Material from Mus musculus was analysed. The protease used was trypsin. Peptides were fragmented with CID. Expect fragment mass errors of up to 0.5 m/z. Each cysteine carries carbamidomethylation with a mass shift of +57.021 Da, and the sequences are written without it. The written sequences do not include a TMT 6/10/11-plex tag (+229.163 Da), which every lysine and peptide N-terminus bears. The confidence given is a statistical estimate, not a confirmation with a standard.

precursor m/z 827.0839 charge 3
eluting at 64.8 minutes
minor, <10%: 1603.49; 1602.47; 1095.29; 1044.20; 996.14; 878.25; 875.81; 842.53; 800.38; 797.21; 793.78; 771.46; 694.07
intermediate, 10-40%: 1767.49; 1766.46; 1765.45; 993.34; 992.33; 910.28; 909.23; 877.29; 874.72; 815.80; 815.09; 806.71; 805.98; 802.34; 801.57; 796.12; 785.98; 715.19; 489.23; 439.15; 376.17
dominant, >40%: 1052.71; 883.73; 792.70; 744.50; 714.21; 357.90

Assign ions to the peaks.
376.17 -> y1 +K; 489.23 -> y2 +I; 714.21 -> y4 +PQ; 877.29 -> y5 +Y; 439.15 -> y5 2+; 992.33 -> y6 +D; 785.98 -> y11 2+; 842.53 -> y12 2+ +I; 796.12 -> b5; 909.23 -> b6 +I; 1095.29 -> b8 +GE; 744.50 -> b11 2+ +DNY; 1602.47 -> b12 +D; 801.57 -> b12 2+; 1765.45 -> b13 +Y; 883.73 -> b13 2+; 996.14 -> b15 2+ +PQ; 1052.71 -> b16 2+ +I; 792.70 -> b12-H2O 2+; 357.90 -> y4 2+ or y1-H2O; 874.72 -> b13-H2O 2+ or b13-NH3 2+; 715.19 -> y4 isotope; 797.21 -> b5 isotope; 878.25 -> y5 isotope; 910.28 -> b6 isotope; 993.34 -> y6 isotope; 1603.49 -> b12 isotope

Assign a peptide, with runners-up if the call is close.
STNTYIGEDNYDYPQIK
Confidence in the match: very high, 99%

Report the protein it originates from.
DDB1- and CUL4-associated factor 5 (Dcaf5, Q80T85), residues 605 to 621.

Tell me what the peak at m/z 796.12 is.
The ion observed at m/z 796.12 is b5. It represents the first 5 residues (STNTY), charge 1+.